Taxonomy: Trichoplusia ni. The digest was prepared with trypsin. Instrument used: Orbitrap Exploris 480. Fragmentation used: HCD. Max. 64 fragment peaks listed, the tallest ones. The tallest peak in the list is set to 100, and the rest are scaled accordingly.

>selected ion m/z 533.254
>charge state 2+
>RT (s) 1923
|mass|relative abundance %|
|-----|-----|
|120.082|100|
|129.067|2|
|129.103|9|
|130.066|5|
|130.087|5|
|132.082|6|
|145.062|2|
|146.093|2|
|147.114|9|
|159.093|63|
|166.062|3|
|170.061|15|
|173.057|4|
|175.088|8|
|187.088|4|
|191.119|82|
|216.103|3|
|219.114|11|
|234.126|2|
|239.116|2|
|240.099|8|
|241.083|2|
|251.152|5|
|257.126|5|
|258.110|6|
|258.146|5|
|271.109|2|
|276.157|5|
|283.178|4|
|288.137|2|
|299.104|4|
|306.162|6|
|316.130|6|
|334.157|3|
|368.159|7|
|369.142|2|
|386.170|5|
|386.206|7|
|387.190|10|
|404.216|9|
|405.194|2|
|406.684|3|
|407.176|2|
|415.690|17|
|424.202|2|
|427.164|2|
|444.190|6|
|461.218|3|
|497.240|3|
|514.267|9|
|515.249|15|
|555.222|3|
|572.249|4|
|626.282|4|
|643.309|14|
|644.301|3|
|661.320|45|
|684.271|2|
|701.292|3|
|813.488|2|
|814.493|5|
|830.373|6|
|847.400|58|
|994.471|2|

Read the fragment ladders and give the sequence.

The precursor has m/z 533.254 and charge 2+, which gives a neutral mass of 1064.493 Da.

The y ions, taken from the C-terminus, build up from water plus a proton (19.018):
y1 147.114: +128.096 = K
y2 276.157: +129.043 = E
y3 404.216: +128.059 = Q
y5 661.320: +257.104 = perhaps A + W, or E + Q (order unknown)
y6 847.400: +186.080 = W
y7 994.471: +147.071 = F
The whole peptide (MH+) lies 71.03 above the last y ion, matching A

Series: b; read from: N-terminus; start: a proton (1.007):
b2 219.114: +218.107 = perhaps A + F (order unknown)
b3 405.194: +186.080 = W

Putting the steps together: AFW(257.104 Da)QEK. This is not a full sequence.

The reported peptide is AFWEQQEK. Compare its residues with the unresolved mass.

257.104: EQ, 257.101 by calculation
Calculated mass 1064.493 Da; observed 1064.493 Da.

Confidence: high
Labelled peaks:
- 120.082: imm F
- 191.119: a2
- 159.093: imm W
- 847.400: y6
- 661.320: y5
- 415.690: y6-NH3++
- 515.249: y4-NH3
- 643.309: y5-H2O
- 219.114: b2
- 387.190: y3-NH3
- 514.267: y4-H2O
- 404.216: y3
- 129.103: y1-H2O
- 147.114: y1
- 240.099: internal EQ-H2O
- 386.206: y3-H2O
- 368.159: internal EQQ-H2O
- 830.373: y6-NH3
- 258.110: internal EQ
- 316.130: internal WE
- 306.162: internal FW-CO
- 444.190: internal WEQ
- 386.170: internal EQQ
- 130.087: y1-NH3
- 257.126: internal QQ
- 276.157: y2
- 258.146: y2-H2O
- 572.249: internal WEQQ
- 334.157: internal FW
- 288.137: internal WE-CO
- 424.202: y6++
- 994.471: y7
- 405.194: b3